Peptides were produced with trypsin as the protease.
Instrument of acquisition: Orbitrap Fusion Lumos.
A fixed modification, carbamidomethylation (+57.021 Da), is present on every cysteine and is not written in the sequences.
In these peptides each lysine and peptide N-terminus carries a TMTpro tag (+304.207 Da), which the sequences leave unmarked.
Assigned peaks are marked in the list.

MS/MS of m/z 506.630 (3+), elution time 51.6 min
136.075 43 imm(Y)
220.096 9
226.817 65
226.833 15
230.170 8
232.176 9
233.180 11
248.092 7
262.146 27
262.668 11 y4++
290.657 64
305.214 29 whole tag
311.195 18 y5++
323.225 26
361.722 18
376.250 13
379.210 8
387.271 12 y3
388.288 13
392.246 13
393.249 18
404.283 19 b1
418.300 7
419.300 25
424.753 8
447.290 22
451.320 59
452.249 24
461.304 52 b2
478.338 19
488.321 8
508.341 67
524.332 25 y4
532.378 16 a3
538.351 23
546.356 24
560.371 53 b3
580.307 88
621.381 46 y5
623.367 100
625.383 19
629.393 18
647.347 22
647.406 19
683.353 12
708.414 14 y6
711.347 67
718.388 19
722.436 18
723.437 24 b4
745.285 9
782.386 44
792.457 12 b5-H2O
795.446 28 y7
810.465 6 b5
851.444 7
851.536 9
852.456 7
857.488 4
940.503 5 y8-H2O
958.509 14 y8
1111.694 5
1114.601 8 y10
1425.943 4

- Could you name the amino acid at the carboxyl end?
  Arginine, R.

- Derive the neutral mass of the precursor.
  Evaluating 3 × (m/z − 1.00728) gives 1516.868 Da.

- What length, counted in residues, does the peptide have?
  The peptide has 11 residues.

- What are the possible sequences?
  VGVYSSPHLVR
How sure: 0.99